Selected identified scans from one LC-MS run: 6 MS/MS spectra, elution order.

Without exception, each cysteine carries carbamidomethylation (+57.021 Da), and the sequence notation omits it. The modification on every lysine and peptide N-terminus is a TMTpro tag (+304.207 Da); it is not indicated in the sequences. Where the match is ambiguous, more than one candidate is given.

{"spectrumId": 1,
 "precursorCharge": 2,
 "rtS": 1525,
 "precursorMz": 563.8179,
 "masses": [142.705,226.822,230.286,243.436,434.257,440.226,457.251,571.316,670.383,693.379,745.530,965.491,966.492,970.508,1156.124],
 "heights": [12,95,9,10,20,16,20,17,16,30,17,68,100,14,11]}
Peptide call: EHVPNAR - highly likely
Monoisotopic mass: 1125.6215 Da
Precursor mass error: -0.3 ppm
Intensity explained: 26%
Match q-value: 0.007
Precursor neutral mass: 1125.621 Da
Order not shown by the fragments: P4-R7
What each peak is:
b1 434.26
y4-NH3 440.23
y4 457.25
b2 571.32
b3 670.38
y6 693.38

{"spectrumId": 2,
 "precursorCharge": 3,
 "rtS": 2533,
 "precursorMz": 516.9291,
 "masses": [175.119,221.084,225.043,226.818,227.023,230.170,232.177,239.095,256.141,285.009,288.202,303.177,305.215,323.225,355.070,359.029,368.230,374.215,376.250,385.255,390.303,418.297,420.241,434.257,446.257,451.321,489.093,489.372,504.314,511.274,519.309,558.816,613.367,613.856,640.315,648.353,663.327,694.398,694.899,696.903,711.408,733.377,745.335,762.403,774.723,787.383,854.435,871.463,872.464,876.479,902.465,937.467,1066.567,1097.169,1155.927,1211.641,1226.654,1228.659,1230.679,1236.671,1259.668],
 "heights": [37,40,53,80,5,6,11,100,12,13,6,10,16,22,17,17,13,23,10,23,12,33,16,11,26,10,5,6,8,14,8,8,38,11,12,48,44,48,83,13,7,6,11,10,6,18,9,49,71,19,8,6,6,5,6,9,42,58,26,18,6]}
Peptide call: ENDVFEHAGAR - highly likely
Monoisotopic mass: 1547.7653 Da
Precursor mass error: +0.1 ppm
Intensity explained: 15%
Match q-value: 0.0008
Precursor neutral mass: 1547.765 Da
Order not shown by the fragments: N2-D3, G9-A10
What each peak is:
y1 175.12
y5^2 256.14
y3 303.18
whole tag 305.22
y4 374.22
b1 434.26
y5 511.27
y6 640.32
b3 663.33
b4 762.40
y7 787.38

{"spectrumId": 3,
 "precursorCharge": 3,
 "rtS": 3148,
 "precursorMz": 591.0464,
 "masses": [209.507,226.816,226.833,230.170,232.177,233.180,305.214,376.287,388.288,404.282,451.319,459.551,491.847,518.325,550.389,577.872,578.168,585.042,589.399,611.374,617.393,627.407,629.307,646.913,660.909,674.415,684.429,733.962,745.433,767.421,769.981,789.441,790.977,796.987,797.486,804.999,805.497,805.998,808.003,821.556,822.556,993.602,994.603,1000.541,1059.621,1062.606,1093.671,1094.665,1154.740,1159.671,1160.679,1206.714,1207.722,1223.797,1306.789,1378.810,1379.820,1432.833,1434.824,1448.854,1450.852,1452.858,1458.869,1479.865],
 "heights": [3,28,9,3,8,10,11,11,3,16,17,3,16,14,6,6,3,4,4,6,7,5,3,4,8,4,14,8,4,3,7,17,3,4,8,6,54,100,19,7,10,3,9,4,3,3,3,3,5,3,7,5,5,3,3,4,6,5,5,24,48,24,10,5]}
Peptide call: VNVGDKVK - almost certain
Monoisotopic mass: 1770.1185 Da
Precursor mass error: -0.6 ppm
Intensity explained: 26%
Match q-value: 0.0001
Precursor neutral mass: 1770.117 Da
Order not shown by the fragments: none
What each peak is:
whole tag 305.21
a1 376.29
b1 404.28
y1 451.32
y3^2 491.85
b2 518.33
y2 550.39
y5^2 577.87
parent-H2O^3 585.04
a3 589.40
b6^2 611.37
b3 617.39
y6^2 627.41
b7^2 660.91
b4 674.42
y7^2 684.43
b5 789.44
y5 1154.74

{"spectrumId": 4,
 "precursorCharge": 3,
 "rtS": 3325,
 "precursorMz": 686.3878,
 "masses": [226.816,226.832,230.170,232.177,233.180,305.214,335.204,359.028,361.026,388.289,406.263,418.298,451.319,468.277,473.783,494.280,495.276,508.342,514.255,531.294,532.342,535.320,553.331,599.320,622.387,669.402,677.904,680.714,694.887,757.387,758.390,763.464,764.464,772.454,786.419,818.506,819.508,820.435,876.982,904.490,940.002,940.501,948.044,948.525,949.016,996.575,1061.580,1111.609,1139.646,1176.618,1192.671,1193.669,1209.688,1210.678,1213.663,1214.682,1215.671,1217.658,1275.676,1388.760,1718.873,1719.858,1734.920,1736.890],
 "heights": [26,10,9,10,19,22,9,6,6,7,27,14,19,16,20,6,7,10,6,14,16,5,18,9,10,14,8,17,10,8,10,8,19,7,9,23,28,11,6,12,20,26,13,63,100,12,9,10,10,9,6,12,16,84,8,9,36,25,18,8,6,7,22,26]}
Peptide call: LNHLVDDKMHAR - almost certain
Monoisotopic mass: 2056.1497 Da
Precursor mass error: -4.0 ppm
Intensity explained: 23%
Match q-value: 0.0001
Precursor neutral mass: 2056.142 Da
Order not shown by the fragments: M9-R12
What each peak is:
whole tag 305.21
b3^2 335.20
b1 418.30
y5^2 473.78
y4 514.26
y6^2 531.29
b2 532.34
b3 669.40
parent-NH3^3 680.71
y9^2 694.89
b4-H2O 764.46
b8^2 772.45
y11^2 820.44
b6 996.58
y6 1061.58
b7 1111.61
y7 1176.62
y8 1275.68
y9 1388.76

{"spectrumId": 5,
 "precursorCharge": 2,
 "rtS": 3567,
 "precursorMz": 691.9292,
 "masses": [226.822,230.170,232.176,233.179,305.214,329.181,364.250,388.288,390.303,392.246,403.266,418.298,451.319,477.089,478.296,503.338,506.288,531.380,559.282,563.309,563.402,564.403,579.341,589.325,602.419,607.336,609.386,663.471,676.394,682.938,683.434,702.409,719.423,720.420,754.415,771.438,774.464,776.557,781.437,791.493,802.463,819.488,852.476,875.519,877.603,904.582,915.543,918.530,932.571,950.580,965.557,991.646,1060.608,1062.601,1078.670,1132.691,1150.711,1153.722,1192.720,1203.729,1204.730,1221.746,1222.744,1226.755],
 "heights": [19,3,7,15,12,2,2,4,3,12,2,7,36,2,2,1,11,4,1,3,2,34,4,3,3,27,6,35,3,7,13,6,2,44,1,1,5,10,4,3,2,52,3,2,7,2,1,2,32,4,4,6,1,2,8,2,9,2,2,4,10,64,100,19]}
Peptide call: LLAGDTGK - highly likely
Monoisotopic mass: 1381.8426 Da
Precursor mass error: +0.9 ppm
Intensity explained: 13%
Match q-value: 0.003
Precursor neutral mass: 1381.844 Da
Order not shown by the fragments: G4-D5
What each peak is:
whole tag 305.21
a1 390.30
b1 418.30
y1 451.32
b2 531.38
b3 602.42
y3 609.39
b5 774.46
y5 781.44
y6 852.48
b6 875.52
y7 965.56
Probable co-eluting peptide: SNTIVLK, charge 2, m/z 691.95; its peaks: b2 506.29, y2 564.40, b3 607.34, y3 663.47, b4 720.42, y4 776.56, b5 819.49, y5 877.60, b6 932.57, y6 991.65

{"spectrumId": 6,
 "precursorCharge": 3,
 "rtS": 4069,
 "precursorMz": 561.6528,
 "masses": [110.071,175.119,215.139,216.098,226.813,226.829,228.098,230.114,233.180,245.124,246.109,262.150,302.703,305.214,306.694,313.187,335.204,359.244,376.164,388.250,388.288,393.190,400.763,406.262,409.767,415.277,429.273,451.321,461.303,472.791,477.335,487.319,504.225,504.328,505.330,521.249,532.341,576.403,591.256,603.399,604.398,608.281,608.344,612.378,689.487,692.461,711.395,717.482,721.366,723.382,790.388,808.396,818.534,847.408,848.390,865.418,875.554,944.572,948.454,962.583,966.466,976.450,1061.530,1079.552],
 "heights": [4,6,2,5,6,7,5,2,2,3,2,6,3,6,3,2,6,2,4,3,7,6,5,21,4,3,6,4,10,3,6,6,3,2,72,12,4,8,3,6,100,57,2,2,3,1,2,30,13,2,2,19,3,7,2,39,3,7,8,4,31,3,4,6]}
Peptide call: TVVLTGSLSQMSR - almost certain
Monoisotopic mass: 1681.9357 Da
Precursor mass error: +0.5 ppm
Intensity explained: 83%
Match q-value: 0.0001
Precursor neutral mass: 1681.937 Da
Order not shown by the fragments: none
What each peak is:
y1 175.12
int. LT 215.14
int. SQ 216.10
int. TGS-H2O 228.10
y2-NH3 245.12
int. TGS 246.11
y2 262.15
whole tag 305.21
y3-NH3 376.16
y3 393.19
b1 406.26
a2 477.34
b2-H2O 487.32
y4-NH3 504.23
b2 505.33
y4 521.25
a3 576.40
y5-NH3 591.26
b3 604.40
y5 608.28
a4 689.49
b4 717.48
y6 721.37
y7-H2O 790.39
y7 808.40
b5 818.53
y8-H2O 847.41
y8-NH3 848.39
y8 865.42
b6 875.55
b7-H2O 944.57
y9-H2O 948.45
b7 962.58
y9 966.47
y10-H2O 1061.53
y10 1079.55

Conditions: Protein digestion was performed with trypsin. The instrument was Orbitrap Fusion Lumos.